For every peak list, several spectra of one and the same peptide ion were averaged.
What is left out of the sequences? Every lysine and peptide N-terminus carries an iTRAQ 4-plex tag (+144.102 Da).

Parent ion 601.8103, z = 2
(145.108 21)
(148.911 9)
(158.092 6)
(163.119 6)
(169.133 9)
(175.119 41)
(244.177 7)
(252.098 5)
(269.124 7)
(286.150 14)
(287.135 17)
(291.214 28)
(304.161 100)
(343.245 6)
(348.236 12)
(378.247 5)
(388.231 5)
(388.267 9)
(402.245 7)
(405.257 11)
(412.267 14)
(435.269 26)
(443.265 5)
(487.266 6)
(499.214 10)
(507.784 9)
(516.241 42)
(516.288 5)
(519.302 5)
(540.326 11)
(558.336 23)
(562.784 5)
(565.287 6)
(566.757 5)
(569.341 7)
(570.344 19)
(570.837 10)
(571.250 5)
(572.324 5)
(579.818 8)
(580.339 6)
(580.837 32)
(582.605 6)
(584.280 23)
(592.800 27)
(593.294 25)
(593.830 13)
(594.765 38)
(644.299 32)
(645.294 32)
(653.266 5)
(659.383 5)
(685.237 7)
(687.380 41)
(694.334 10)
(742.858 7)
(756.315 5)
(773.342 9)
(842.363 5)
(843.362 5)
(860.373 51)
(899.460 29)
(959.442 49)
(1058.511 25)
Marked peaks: 145.108 = tag ion | 158.092 = y1-NH3+ | 175.119 = y1+ | 244.177 = b1+ | 286.150 = y2-H2O+ | 287.135 = y2-NH3+ | 304.161 = y2+ | 343.245 = b2+ | 412.267 = b3-H2O+ | 499.214 = y4-NH3+ | 516.241 = y4+ | 540.326 = b4-H2O+ | 558.336 = b4+ | 592.800 = precursor-H2O++ | 593.294 = precursor-NH3++ | 659.383 = a5+ | 687.380 = b5+ | 756.315 = y6-NH3+ | 773.342 = y6+ | 842.363 = y7-H2O+ | 843.362 = y7-H2O+ isotope | 860.373 = y7+ | 899.460 = b7+ | 959.442 = y8+
Proposed peptides:
- VVSQEPDER, very high, 99%
Chemical formula: C47[13C]3H83N14[15N]O19; Monoisotopic mass: 1201.6061 Da; Bonds covered: 7 of 8

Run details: Organism of origin: Plasmodium falciparum. Fragmentation | HCD.